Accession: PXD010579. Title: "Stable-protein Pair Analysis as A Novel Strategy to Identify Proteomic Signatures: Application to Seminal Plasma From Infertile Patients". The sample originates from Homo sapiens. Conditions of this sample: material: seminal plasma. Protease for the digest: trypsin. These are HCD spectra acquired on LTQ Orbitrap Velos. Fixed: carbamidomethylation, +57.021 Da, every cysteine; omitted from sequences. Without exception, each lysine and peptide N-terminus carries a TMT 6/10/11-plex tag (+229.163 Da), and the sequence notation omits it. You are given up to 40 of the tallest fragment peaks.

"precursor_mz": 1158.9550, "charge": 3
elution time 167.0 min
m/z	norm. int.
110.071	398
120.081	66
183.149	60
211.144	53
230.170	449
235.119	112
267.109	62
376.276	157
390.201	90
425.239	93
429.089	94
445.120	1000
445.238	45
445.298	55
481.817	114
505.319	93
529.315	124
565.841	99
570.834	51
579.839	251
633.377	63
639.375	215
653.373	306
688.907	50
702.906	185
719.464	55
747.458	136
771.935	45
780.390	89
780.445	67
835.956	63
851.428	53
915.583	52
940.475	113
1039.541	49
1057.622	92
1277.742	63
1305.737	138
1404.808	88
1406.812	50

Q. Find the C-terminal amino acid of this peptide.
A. Lysine, i.e. K.

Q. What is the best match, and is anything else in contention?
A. CKPVNTFVHEPLVDVQNVCFQEK (very strong, 99%)

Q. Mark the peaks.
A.
- 376.28: y1
- 505.32: y2
- 633.38: y3
- 780.45: y4
- 940.48: y5
- 1039.54: y6
- 390.20: b1
- 747.46: b2
- 1057.62: b5
- 529.32: b5 2+
- 579.84: b6 2+
- 1305.74: b7
- 653.37: b7 2+
- 1404.81: b8
- 702.91: b8 2+
- 835.96: b10 2+
- 570.83: b6-H2O 2+
- 719.46: a2
- 1277.74: a7
- 183.15: internal PL-CO
- 211.14: internal PL
- 267.11: internal HE
- 425.24: internal PLVD
- 110.07: immonium H
- 120.08: immonium F
- 230.17: cleaved tag

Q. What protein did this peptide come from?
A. Ribonuclease pancreatic (RNASE1, P07998), residues 68 to 90.

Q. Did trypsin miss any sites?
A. None.

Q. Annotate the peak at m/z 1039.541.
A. It is y6 at m/z 1039.541: the last 6 residues (VCFQEK), charge 1+.